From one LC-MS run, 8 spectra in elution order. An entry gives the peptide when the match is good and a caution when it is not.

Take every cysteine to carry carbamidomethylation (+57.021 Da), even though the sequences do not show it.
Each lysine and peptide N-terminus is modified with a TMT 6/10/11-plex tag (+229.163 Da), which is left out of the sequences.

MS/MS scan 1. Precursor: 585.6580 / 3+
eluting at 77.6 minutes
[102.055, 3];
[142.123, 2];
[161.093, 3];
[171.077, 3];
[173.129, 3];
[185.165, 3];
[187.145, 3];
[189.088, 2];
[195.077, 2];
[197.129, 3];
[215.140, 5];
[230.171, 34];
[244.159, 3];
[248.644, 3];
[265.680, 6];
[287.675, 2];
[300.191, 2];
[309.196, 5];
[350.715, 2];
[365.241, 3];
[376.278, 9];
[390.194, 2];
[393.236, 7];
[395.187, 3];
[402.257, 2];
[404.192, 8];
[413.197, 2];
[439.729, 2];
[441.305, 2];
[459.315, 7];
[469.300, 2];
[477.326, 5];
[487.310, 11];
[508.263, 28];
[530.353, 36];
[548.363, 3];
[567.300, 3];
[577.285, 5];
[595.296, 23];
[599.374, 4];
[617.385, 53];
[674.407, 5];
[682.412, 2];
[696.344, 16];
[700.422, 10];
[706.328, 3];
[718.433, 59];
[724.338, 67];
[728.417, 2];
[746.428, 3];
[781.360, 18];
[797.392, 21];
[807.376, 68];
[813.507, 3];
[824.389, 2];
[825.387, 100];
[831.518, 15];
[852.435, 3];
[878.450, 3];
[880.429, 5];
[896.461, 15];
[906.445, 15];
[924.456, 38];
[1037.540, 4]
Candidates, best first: unknown
Observed mass: 1753.952 Da

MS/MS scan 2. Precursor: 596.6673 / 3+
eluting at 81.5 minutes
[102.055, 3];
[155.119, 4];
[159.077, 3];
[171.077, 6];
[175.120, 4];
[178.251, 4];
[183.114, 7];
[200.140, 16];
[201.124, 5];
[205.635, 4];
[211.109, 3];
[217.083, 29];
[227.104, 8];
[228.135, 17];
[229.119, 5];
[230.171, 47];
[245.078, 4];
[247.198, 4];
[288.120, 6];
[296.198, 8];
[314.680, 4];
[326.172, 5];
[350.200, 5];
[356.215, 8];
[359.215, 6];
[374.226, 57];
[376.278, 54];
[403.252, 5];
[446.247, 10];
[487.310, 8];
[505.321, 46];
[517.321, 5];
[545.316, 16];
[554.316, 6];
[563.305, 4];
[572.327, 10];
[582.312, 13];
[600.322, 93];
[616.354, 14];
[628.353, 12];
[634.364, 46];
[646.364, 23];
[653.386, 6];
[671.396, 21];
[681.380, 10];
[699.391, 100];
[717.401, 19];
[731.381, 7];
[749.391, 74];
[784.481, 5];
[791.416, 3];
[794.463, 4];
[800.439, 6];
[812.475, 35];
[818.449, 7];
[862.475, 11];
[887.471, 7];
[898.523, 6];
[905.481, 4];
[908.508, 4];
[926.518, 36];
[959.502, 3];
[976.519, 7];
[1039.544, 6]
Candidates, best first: unidentified
Observed mass: 1786.980 Da

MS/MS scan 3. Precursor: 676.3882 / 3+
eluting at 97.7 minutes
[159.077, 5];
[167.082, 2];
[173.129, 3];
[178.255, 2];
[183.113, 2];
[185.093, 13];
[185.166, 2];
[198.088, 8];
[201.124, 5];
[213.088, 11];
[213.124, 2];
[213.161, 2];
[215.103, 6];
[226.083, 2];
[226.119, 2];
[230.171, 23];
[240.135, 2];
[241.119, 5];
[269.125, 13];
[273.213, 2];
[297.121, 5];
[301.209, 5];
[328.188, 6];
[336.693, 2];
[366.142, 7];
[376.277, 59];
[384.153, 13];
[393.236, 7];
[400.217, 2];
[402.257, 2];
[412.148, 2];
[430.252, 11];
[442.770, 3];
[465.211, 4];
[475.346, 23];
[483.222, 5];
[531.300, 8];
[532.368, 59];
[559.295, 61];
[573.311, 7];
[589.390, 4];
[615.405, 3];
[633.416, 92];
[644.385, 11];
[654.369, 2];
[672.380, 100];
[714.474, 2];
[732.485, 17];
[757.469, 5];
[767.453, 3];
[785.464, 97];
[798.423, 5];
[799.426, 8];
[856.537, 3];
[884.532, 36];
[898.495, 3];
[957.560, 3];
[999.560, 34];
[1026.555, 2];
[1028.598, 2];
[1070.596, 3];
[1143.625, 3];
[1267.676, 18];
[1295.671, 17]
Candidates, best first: {"AEEILVDAN[-17.0265]GAVTGVK": "medium"}
Observed mass: 2026.143 Da
Ions assigned: 376.28 [y1 +K]; 475.35 [y2 +V]; 532.37 [y3 +G]; 633.42 [y4 +T]; 732.49 [y5 +V]; 957.56 [y8 +N[-17.0265]GA]; 1028.60 [y9 +A]; 1143.63 [y10 +D]; 301.21 [b1 +A]; 430.25 [b2 +E]; 559.30 [b3 +E]; 672.38 [b4 +I]; 785.46 [b5 +L]; 884.53 [b6 +V]; 999.56 [b7 +D]; 1070.60 [b8 +A]; 1295.67 [b11 +N[-17.0265]GA]; 615.41 [y4-H2O]; 714.47 [y5-H2O]; 654.37 [b4-H2O]; 767.45 [b5-H2O]; 273.21 [a1]; 531.30 [a3]; 644.39 [a4]; 757.47 [a5]; 856.54 [a6]; 1267.68 [a11]; 159.08 [TG internal]; 173.13 [VT-CO internal]; 183.11 [VT-H2O internal]; 185.17 [LV-CO internal]; 201.12 [VT internal]; 213.16 [LV internal]; 215.10 [VD internal]; 226.08 [AN[-17.0265]G internal]; 297.12 [AN[-17.0265]GA internal]; 328.19 [LVD internal]; 230.17 [tag ion]

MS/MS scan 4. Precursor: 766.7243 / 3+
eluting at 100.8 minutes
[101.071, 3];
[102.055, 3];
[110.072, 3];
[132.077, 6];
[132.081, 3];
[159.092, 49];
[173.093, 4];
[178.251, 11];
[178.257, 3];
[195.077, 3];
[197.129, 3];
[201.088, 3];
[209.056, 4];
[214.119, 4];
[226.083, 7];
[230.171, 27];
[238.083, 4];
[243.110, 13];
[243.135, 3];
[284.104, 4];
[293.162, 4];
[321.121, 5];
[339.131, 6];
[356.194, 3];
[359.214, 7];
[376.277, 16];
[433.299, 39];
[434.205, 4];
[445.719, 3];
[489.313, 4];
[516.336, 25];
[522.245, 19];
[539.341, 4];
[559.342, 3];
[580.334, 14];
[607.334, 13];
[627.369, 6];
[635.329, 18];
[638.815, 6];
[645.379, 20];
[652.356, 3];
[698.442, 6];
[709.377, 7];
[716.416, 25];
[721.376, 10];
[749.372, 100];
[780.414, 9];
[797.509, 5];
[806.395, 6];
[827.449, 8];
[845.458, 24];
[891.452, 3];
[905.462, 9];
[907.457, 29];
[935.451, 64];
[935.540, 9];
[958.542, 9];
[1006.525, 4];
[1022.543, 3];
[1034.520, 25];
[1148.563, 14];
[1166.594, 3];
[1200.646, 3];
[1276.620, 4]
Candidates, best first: {"EM[+31.9898]INWVNQLEAEM[+15.9949]GK": "fairly high"}
Formula: C93[13C]8H162N22[15N]2O32S2 | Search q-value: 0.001 | Observed mass: 2297.151 Da
Ions assigned: 376.28 [y1 +K]; 433.30 [y2 +G]; 580.33 [y3 +M[+15.9949]]; 709.38 [y4 +E]; 780.41 [y5 +A]; 1022.54 [y7 +LE]; 359.21 [b1 +E]; 522.25 [b2 +M[+31.9898]]; 635.33 [b3 +I]; 749.37 [b4 +N]; 935.45 [b5 +W]; 1034.52 [b6 +V]; 1148.56 [b7 +N]; 1276.62 [b8 +Q]; 516.34 [y3-CH4SO]; 645.38 [y4-CH4SO]; 716.42 [y5-CH4SO]; 845.46 [y6-CH4SO]; 891.45 [y6-H2O]; 958.54 [y7-CH4SO]; 1200.65 [y9-CH4SO]; 607.33 [a3]; 721.38 [a4]; 907.46 [a5]; 1006.53 [a6]; 173.09 [EA-CO internal]; 201.09 [EA internal]; 214.12 [VN internal]; 243.11 [NQ internal]; 243.14 [LE internal]; 356.19 [NQL internal]; 101.07 [Q immonium]; 102.06 [E immonium]; 159.09 [W immonium]; 230.17 [tag ion]

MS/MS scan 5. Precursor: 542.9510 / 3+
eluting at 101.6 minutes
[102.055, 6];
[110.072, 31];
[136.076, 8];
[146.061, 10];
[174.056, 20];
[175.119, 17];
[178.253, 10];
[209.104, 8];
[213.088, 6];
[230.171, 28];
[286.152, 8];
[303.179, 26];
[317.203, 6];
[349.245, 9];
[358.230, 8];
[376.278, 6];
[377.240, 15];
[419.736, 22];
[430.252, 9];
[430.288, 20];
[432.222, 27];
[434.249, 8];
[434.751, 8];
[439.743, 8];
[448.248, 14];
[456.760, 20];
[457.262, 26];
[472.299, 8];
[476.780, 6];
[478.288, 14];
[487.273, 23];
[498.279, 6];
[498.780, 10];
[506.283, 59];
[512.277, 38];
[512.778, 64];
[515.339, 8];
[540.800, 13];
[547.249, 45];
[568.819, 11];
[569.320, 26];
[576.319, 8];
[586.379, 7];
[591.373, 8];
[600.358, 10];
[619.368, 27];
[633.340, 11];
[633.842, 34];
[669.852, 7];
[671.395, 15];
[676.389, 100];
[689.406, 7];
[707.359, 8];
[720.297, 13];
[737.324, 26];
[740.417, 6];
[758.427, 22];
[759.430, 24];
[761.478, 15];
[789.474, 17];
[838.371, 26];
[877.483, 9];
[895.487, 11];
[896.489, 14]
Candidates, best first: {"FELGLTW[+3.9949]DEQR": "fairly high"}
Formula: C70[13C]4H112N17[15N]O23 | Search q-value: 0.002 | Observed mass: 1625.831 Da
Ions assigned: 175.12 [y1 +R]; 303.18 [y2 +Q]; 432.22 [y3 +E]; 547.25 [y4 +D]; 737.32 [y5 +W[+3.9949]]; 838.37 [y6 +T]; 377.24 [b1 +F]; 506.28 [b2 +E]; 619.37 [b3 +L]; 676.39 [b4 +G]; 789.47 [b5 +L]; 286.15 [y2-NH3]; 720.30 [y5-NH3]; 349.25 [a1]; 478.29 [a2]; 591.37 [a3]; 761.48 [a5]; 102.06 [E immonium]; 230.17 [tag ion]

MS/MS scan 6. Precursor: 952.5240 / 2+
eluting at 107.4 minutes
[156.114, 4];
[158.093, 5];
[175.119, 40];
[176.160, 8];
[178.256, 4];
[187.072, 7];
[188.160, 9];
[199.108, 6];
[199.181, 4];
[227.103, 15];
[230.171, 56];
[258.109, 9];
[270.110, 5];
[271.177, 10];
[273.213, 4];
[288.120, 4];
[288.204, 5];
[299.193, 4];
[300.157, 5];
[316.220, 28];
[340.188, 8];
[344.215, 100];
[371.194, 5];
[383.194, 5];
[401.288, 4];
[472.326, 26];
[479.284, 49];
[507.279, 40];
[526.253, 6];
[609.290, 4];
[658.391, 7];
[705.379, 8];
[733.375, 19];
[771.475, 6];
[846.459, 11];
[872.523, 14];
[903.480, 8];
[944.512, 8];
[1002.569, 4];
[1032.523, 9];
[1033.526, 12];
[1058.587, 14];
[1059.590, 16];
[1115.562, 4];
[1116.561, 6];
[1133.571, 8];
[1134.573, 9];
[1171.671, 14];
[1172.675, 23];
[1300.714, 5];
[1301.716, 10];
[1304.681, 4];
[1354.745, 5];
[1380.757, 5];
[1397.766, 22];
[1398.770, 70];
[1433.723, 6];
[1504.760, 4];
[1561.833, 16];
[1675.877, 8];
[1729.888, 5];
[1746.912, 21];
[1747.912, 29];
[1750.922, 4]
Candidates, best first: {"NYPELGETLGEALIR": "high"}
Formula: C82[13C]4H139N20[15N]O27 | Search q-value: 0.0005 | Observed mass: 1903.033 Da
Ions assigned: 175.12 [y1 +R]; 288.20 [y2 +I]; 401.29 [y3 +L]; 472.33 [y4 +A]; 658.39 [y6 +GE]; 771.48 [y7 +L]; 872.52 [y8 +T]; 1058.59 [y10 +GE]; 1171.67 [y11 +L]; 1300.71 [y12 +E]; 1397.77 [y13 +P]; 344.22 [b1 +N]; 507.28 [b2 +Y]; 733.38 [b4 +PE]; 846.46 [b5 +L]; 903.48 [b6 +G]; 1032.52 [b7 +E]; 1133.57 [b8 +T]; 158.09 [y1-NH3]; 271.18 [y2-NH3]; 1115.56 [b8-H2O]; 316.22 [a1]; 479.28 [a2]; 705.38 [a4]; 187.07 [GE internal]; 199.11 [PE-CO internal]; 227.10 [PE internal]; 258.11 [GEA internal]; 270.11 [GET-H2O internal]; 288.12 [GET internal]; 300.16 [ELG internal]; 340.19 [PEL internal]; 371.19 [LGEA internal]; 526.25 [PELGE internal]; 230.17 [tag ion]; 1059.59 [y10 iso1]; 1116.56 [b8-H2O iso1]; 1134.57 [b8 iso1]

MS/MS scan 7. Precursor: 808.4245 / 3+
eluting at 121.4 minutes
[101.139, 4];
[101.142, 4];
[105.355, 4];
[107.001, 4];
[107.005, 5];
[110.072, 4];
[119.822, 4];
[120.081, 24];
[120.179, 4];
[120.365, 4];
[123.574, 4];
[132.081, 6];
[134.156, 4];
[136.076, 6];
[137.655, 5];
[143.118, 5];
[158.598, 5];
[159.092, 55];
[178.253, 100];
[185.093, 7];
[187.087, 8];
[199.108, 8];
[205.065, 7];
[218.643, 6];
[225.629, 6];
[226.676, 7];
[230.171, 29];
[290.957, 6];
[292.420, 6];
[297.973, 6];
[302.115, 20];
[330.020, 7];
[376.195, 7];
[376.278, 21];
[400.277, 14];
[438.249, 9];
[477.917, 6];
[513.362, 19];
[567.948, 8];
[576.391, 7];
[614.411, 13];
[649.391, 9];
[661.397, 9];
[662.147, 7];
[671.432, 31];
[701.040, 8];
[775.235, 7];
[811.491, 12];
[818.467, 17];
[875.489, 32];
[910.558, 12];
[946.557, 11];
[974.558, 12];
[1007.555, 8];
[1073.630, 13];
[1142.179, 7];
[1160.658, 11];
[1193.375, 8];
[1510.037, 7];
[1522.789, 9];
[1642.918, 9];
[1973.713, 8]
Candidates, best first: {"AVITGM[+15.9949]GVVSPVGSNLETFWN": "fairly high"}
Formula: C106[13C]4H172N25[15N]O33S | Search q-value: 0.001 | Observed mass: 2422.252 Da | Specificity: one end was not made by the enzyme
Ions assigned: 400.28 [b2 +AV]; 513.36 [b3 +I]; 614.41 [b4 +T]; 671.43 [b5 +G]; 818.47 [b6 +M[+15.9949]]; 875.49 [b7 +G]; 974.56 [b8 +V]; 1073.63 [b9 +V]; 1160.66 [b10 +S]; 302.12 [y2-NH3]; 811.49 [b7-CH4SO]; 910.56 [b8-CH4SO]; 946.56 [a8]; 120.08 [F immonium]; 159.09 [W immonium]; 230.17 [tag ion]

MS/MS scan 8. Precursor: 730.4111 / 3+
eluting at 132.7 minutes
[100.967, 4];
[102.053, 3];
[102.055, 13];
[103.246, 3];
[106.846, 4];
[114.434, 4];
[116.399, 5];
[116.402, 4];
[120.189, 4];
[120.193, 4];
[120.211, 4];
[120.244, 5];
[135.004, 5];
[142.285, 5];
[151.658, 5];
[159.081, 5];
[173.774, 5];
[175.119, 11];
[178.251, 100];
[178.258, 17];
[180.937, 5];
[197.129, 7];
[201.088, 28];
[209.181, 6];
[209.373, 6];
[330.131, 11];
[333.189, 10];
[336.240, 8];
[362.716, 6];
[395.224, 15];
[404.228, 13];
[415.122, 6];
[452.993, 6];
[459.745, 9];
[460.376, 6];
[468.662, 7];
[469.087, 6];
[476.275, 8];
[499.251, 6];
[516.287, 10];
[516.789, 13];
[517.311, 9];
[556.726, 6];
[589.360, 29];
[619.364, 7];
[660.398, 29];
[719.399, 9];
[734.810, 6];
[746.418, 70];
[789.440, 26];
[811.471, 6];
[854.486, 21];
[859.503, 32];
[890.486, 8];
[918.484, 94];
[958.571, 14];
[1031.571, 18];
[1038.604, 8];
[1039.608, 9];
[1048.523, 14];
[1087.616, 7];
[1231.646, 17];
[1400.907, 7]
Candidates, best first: {"M[+15.9949]VLAEELAEVLGATLAGTR": "high"}
Formula: C92[13C]4H166N23[15N]O31S | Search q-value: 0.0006 | Observed mass: 2188.211 Da | Specificity: one end was not made by the enzyme
Ions assigned: 175.12 [y1 +R]; 333.19 [y3 +GT]; 404.23 [y4 +A]; 517.31 [y5 +L]; 746.42 [y8 +GAT]; 859.50 [y9 +L]; 958.57 [y10 +V]; 1087.62 [y11 +E]; 476.28 [b2 +M[+15.9949]V]; 589.36 [b3 +L]; 660.40 [b4 +A]; 789.44 [b5 +E]; 918.48 [b6 +E]; 1031.57 [b7 +L]; 1231.65 [b9 +AE]; 854.49 [b6-CH4SO]; 1038.60 [b8-CH4SO]; 890.49 [a6]; 201.09 [AE internal]; 330.13 [AEE internal]; 102.06 [E immonium]; 1039.61 [b8-CH4SO iso1]

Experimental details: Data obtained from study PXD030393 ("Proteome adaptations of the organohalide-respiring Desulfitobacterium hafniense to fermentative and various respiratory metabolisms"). The sample analysed here came from Desulfitobacterium hafniense DCB-2. Sample conditions: strain: DCB-2; material: cells; extract: OFF-Gel peptide fraction; fraction: 01. Proteins were digested with trypsin. Precursors were fragmented using HCD; instrument: Orbitrap Fusion Lumos.